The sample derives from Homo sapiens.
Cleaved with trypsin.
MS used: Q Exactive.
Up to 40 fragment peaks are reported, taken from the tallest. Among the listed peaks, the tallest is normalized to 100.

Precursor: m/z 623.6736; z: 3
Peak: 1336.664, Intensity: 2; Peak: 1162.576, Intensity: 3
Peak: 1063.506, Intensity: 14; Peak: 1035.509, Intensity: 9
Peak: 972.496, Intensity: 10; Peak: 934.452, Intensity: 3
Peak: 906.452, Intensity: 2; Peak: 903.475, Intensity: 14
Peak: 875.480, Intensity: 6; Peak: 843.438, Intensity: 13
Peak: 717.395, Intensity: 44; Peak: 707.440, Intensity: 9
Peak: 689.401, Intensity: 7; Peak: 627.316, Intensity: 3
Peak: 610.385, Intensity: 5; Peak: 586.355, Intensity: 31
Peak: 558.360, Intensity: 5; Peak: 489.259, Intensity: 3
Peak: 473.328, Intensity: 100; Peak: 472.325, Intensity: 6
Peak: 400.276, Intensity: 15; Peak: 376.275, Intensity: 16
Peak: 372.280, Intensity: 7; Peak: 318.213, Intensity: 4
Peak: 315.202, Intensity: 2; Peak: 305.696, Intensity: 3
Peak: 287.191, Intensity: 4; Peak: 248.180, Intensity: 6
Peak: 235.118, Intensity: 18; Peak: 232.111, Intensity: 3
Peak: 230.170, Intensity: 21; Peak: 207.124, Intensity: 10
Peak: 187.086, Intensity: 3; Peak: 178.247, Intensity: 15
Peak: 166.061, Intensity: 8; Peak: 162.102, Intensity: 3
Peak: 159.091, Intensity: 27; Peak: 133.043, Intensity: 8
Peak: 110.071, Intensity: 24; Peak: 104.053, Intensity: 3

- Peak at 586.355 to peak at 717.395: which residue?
  The observed gap, 131.040, agrees with the residue mass of methionine (M), 131.040.

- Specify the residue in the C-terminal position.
  Lysine (K).

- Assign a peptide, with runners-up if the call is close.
  (+229.16)-GIWMWC(+57.02)VPHPK(+229.16)
Match confidence: 0.99

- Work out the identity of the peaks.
  104.053 (imm M), 110.071 (imm H), 133.043 (imm C(cam)), 159.091 (imm W), 207.124 (int(PH-CO)), 230.170 (whole tag), 235.118 (int(PH)), 287.191 (b1), 305.696 (y3++), 372.280 (a2), 376.275 (y1), 400.276 (b2), 473.328 (y2), 558.360 (a3), 586.355 (b3), 610.385 (y3), 689.401 (a4), 707.440 (y4), 717.395 (b4), 875.480 (a5), 903.475 (b5), 1035.509 (a6), 1063.506 (b6), 1162.576 (b7)

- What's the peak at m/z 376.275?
  m/z 376.275 is labelled y1, which refers to the last residue (K), charge 1+.

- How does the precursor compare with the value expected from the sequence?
  Calc. m/z 623.6738, error -0.3 ppm.